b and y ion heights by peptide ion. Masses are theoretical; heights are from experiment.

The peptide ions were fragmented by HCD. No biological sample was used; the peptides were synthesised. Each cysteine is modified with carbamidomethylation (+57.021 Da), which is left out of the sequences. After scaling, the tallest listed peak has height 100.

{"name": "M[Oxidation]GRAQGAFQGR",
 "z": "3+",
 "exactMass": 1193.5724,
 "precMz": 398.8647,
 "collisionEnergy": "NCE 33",
 "data": {"175.119": [53, "y1"],"232.140": [43, "y2"],"254.137": [12, "y4++"],"309.145": [5, "b6++"],"360.199": [84, "y3"],"432.202": [7, "b4"],"495.765": [4, "y9++"],"507.267": [100, "y4"],"524.276": [26, "y10++"],"560.261": [3, "b5"],"578.305": [20, "y5"],"617.282": [16, "b6"],"635.326": [32, "y6"],"688.320": [14, "b7"],"763.385": [4, "y7"],"834.422": [4, "y8"]}}

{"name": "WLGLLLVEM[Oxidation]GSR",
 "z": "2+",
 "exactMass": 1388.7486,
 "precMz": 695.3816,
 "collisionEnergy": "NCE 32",
 "data": {"175.119": [5, "y1"],"262.151": [2, "y2"],"300.171": [49, "b2"],"319.172": [8, "y3"],"347.663": [1, "y6++"],"357.192": [67, "b3"],"404.205": [1, "y7++"],"460.747": [1, "y8++"],"466.208": [15, "y4"],"470.276": [21, "b4"],"583.360": [13, "b5"],"595.250": [31, "y5"],"694.319": [53, "y6"],"696.444": [3, "b6"],"795.513": [1, "b7"],"807.403": [77, "y7"],"920.487": [62, "y8"],"1033.571": [12, "y9"],"1090.593": [100, "y10"],"1203.677": [15, "y11"]}}

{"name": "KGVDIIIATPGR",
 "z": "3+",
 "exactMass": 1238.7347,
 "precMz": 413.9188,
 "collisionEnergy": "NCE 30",
 "data": {"165.100": [14, "y3++"],"175.119": [21, "y1"],"186.124": [1, "b2"],"215.624": [3, "y4++"],"232.140": [6, "y2"],"285.192": [8, "b3"],"307.685": [1, "y6++"],"313.697": [1, "b6++"],"329.193": [62, "y3"],"400.219": [23, "b4"],"430.241": [43, "y4"],"501.278": [100, "y5"],"513.303": [83, "b5"],"614.362": [60, "y6"],"626.387": [82, "b6"],"727.446": [2, "y7"],"739.471": [17, "b7"],"810.508": [6, "b8"]}}

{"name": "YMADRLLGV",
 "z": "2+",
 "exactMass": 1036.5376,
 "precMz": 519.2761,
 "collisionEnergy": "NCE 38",
 "data": {"118.086": [6, "y1"],"175.108": [8, "y2"],"288.192": [1, "y3"],"295.111": [5, "b2"],"319.142": [1, "b5++"],"366.148": [1, "b3"],"401.276": [1, "y4"],"481.175": [1, "b4"],"557.377": [17, "y5"],"637.276": [12, "b5"],"672.404": [13, "y6"],"743.441": [100, "y7"],"750.360": [5, "b6"],"863.444": [3, "b7"],"874.482": [37, "y8"],"920.466": [3, "b8"]}}